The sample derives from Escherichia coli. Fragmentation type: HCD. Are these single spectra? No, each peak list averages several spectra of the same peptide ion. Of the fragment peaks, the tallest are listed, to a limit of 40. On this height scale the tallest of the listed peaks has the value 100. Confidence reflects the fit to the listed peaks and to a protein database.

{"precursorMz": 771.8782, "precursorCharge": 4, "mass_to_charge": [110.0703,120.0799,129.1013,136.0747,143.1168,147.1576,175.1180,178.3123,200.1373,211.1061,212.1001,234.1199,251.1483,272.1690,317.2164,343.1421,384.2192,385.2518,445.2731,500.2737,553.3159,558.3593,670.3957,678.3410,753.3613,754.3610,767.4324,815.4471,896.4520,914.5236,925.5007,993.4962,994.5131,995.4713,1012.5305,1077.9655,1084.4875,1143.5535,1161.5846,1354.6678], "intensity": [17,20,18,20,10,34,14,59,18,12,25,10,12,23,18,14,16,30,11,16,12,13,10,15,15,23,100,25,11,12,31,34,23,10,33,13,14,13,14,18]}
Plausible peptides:
1) E(pyro)RVGDSKVQVVM(ox)SDMAPNMSGTPAVDIPR, probability 45%
2) E(pyro)RVGDSKVQVVMSDM(ox)APNMSGTPAVDIPR, probability 40%
Source protein: Ribosomal RNA large subunit methyltransferase E (rlmE, P0C0R7) | Position in protein: 111-139
Identified fragments for the leading candidate: 175.1180 [y1] | 272.1690 [y2] | 385.2518 [y3] | 500.2737 [y4] | 767.4324 [y7] | 384.2192 [y7(2+)] | 925.5007 [y9] | 1012.5305 [y10] | 1143.5535 [y11] | 1354.6678 [y13] | 994.5131 [y10-H2O] | 212.1001 [int PN] | 343.1421 [int PNM]